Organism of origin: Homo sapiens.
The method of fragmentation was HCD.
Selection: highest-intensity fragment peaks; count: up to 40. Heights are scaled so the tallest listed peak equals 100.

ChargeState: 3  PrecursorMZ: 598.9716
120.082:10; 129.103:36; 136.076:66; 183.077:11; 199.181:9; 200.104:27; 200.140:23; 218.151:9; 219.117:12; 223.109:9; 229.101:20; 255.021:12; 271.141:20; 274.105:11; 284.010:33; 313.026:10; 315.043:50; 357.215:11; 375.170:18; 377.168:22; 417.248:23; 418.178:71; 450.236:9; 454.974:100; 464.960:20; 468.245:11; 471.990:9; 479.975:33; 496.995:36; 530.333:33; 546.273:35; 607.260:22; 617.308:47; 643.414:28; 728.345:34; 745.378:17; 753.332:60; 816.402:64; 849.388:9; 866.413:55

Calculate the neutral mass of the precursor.
It is 1793.893 Da, since (m/z − 1.00728) × 3 gives that value.

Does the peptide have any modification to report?
Yes, the following: oxidation on M1.

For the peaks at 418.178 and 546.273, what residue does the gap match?
The residue matching the gap of 128.095 is lysine (K), residue mass 128.095.

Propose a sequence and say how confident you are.
M[Oxidation]VQSYQLLAQAKPMGN
ID confidence: confident, 99%
Alternatives: -

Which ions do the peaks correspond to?
Y immonium = 136.076, int AQ = 200.104, int AK = 200.140, a2 = 219.117, b2-H2O = 229.101, int AQA = 271.141, b3 = 375.170, y4 = 418.178, y5 = 546.273, b5-H2O = 607.260, y6 = 617.308, y7-NH3 = 728.345, y7 = 745.378, b6 = 753.332, y8 = 816.402, b7-NH3 = 849.388, b7 = 866.413

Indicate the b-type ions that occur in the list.
b3, b6 and b7.

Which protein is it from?
Protein furry homolog-like (FRYL, O94915), residues 2992 to 3007.

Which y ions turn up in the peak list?
y4, y5, y6, y7 and y8.

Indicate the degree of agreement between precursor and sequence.
Against the calculated m/z of 598.9674, the error is +7.0 ppm.